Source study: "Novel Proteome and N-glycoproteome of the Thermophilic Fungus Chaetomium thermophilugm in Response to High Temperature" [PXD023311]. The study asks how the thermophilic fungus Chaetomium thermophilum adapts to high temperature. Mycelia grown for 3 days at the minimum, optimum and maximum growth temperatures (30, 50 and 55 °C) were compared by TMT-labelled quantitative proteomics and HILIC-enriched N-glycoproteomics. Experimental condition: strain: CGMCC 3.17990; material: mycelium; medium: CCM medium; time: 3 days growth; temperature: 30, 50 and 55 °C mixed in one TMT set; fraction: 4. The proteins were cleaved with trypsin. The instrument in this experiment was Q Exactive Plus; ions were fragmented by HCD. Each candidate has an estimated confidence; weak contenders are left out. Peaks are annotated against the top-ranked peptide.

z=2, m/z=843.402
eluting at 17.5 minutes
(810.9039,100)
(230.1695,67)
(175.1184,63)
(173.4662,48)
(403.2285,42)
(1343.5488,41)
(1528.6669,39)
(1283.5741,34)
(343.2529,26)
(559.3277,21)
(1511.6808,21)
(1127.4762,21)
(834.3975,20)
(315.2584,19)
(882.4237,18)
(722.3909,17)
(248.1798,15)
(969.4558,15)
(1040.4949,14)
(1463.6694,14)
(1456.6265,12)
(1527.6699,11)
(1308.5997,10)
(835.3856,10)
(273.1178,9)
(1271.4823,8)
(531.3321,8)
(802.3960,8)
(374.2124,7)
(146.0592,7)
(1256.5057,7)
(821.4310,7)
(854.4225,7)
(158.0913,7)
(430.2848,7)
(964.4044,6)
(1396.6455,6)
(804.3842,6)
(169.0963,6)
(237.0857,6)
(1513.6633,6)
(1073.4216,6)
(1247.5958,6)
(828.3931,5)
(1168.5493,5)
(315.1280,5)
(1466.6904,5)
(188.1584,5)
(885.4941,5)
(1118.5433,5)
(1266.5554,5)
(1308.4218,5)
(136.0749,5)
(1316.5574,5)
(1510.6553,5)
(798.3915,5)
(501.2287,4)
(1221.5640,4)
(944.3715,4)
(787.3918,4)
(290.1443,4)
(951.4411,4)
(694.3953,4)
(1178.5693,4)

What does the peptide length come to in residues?
Length: 12 residues.

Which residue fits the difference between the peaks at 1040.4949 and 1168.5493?
The residue matching the gap of 128.0544 is glutamine (Q), residue mass 128.0586.

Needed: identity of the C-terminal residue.
Residue: arginine (R).

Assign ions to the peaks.
- imm. Y, 136.07
- y1-NH3, 158.09
- y1, 175.12
- cleaved tag, 230.17
- y2-NH3, 273.12
- y2, 290.14
- internal-AQD, 315.13
- a1, 315.26
- b1, 343.25
- y3, 403.23
- b2, 430.28
- y4-NH3, 501.23
- a3, 531.33
- b3, 559.33
- a4, 694.40
- b4, 722.39
- y7, 804.38
- parent-H2O(2+), 834.40
- a5, 854.42
- b5, 882.42
- b6-H2O, 951.44
- y8, 964.40
- b6, 969.46
- b7, 1040.49
- y9, 1127.48
- b8, 1168.55
- y10, 1256.51
- b9-NH3, 1266.56
- b9, 1283.57
- y11, 1343.55
- b10, 1396.65
- b11, 1511.68

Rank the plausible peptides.
[+229.1629]-LSEYC[+57.0215]SAQDIDR (firm)

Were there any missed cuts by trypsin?
No, none.

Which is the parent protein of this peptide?
DNA replication licensing factor MCM2 (CTHT_0063200, G0SEB9, Chaetomium thermophilum), residues 825 to 836.

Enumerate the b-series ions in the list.
b1, b2, b3, b4, b5, b6, b7, b8, b9, b10 and b11.

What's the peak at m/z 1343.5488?
The ion y11 gives the peak at m/z 1343.5488; it corresponds to the last 11 residues (SEYCSAQDIDR), charge 1+.